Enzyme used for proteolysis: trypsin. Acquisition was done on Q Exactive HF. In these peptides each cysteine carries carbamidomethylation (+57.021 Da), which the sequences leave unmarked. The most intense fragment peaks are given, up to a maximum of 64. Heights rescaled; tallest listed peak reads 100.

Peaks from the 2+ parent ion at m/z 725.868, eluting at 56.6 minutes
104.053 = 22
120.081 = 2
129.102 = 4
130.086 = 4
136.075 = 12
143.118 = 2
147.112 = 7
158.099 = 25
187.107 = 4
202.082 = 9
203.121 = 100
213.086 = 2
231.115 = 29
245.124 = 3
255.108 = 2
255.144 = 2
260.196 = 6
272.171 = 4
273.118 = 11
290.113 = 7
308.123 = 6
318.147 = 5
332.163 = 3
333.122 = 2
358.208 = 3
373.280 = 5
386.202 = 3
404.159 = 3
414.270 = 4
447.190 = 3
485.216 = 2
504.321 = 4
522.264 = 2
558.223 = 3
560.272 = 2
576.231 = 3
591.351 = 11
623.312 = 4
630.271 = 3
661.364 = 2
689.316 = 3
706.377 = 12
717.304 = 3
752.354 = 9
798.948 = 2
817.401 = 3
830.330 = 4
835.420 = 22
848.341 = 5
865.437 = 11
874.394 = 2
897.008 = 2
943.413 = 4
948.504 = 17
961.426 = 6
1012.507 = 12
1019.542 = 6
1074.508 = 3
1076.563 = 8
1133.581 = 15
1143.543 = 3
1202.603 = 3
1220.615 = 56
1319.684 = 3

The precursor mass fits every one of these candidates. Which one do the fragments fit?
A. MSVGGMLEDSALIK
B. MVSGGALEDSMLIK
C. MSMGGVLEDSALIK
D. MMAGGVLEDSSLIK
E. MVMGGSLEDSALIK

Candidate B.

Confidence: very high
Ions assigned:
y1 147.11
y2 260.20
y3 373.28
y4 504.32
y5 591.35
y6 706.38
y7 835.42
y8 948.50
y9 1019.54
y10 1076.56
y11 1133.58
y12 1220.62
y13 1319.68
b2 231.12
b3 318.15
y1-H2O 129.10
y1-NH3 130.09
y12-H2O 1202.60
b6-H2O 485.22
a2 203.12
internal VS 187.11
internal SGG 202.08
internal SGGA 273.12
internal SML 332.16
internal DSML 447.19
imm(M) 104.05